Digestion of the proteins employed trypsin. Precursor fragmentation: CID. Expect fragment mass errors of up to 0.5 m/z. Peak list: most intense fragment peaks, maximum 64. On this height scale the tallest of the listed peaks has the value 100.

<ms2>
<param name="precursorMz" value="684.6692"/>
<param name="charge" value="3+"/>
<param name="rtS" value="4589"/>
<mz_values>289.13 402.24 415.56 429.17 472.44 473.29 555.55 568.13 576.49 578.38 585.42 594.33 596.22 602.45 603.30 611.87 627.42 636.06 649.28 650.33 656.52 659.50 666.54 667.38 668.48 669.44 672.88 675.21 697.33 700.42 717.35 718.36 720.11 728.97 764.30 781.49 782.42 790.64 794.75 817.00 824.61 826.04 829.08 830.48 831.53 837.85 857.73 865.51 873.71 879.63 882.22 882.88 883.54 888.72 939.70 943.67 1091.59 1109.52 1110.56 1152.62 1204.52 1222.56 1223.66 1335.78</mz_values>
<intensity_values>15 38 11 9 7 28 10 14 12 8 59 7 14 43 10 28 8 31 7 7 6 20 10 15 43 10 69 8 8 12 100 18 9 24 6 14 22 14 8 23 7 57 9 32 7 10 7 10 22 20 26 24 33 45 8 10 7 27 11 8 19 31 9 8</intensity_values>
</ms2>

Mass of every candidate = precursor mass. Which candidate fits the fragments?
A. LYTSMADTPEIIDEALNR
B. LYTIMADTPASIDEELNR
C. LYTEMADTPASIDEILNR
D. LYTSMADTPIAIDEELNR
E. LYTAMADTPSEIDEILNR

A = LYTSMADTPEIIDEALNR. b and y ions matched: 22 for A, 5 for B, 5 for C, 12 for D and 4 for E.

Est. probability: 99%
Explained peaks:
289.13: y2
402.24: y3
472.44: y8^2
473.29: y4
555.55: b10^2
576.49: y10-H2O^2
578.38: b5-H2O
585.42: y10^2
596.22: b5
602.45: y5
603.30: y5 iso1
611.87: b11^2
636.06: y11^2
649.28: b6-H2O
650.33: b6-NH3
659.50: b12-H2O^2
667.38: b6
668.48: b12^2
700.42: y6-NH3
717.35: y6
718.36: y6 iso1
720.11: y13-H2O^2
728.97: y13^2
764.30: b7-H2O
781.49: b14-H2O^2
782.42: b7
790.64: b14^2
794.75: y14^2
817.00: b15-H2O^2
826.04: b15^2
829.08: y15-H2O^2
830.48: y7
831.53: y7 iso1
837.85: y15^2
865.51: b8-H2O
879.63: y16-H2O^2
882.88: b16^2
883.54: b8
888.72: y16^2
939.70: b17^2
943.67: y8
1091.59: b10-H2O
1109.52: b10
1110.56: b10 iso1
1152.62: y10-NH3
1222.56: b11
1223.66: b11 iso1
1335.78: b12